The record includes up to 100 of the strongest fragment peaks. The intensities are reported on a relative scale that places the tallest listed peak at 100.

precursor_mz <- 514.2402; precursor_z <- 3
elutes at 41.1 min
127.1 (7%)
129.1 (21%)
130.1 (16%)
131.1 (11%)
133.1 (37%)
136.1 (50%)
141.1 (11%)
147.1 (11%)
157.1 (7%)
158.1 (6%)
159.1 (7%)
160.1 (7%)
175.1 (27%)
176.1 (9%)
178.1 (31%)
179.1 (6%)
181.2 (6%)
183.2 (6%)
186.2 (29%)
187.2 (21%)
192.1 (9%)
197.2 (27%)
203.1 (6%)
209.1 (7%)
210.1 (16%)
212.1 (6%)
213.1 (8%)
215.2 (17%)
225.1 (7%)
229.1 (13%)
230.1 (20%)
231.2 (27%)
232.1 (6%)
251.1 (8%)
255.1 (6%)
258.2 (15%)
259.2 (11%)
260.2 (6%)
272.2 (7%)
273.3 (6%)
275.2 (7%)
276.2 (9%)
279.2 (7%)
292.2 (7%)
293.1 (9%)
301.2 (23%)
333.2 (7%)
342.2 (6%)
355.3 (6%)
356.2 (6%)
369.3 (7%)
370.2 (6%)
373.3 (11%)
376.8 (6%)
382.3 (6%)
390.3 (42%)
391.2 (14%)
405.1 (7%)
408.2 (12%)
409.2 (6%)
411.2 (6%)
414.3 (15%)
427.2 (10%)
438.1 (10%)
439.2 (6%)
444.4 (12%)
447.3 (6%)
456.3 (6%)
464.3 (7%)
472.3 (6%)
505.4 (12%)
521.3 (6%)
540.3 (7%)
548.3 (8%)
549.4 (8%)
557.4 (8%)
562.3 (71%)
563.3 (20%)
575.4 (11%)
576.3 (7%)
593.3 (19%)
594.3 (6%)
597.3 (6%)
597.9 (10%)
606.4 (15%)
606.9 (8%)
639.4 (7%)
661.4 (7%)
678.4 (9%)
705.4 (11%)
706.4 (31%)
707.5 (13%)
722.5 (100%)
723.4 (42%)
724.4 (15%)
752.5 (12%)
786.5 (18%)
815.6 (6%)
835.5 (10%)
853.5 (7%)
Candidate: (cam)-KDYELLC(cam)GDNTR (confidence 0.55); else KD(cam)YELLC(cam)GDNTR (confidence 0.20); else K(cam)DYELLC(cam)GDNTR (confidence 0.10)
Labelled peaks for the leading candidate: 175.1: y1, 276.2: y2, 390.3: y3, 505.4: y4, 562.3: y5, 722.5: y6, 835.5: y7, 186.2: b1, 301.2: b2, 464.3: b3, 593.3: b4, 706.4: b5, 258.2: y2-H2O, 373.3: y3-NH3, 447.3: b3-NH3, 678.4: y11++ or a5, 136.1: imm. Y, 391.2: y3 isotope, 563.3: y5 isotope, 594.3: b4 isotope, 707.5: b5 isotope, 723.4: y6 isotope

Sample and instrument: The protease here was trypsin. Acquired with HCD fragmentation. The fragment scans are low resolution (about ±0.5 m/z).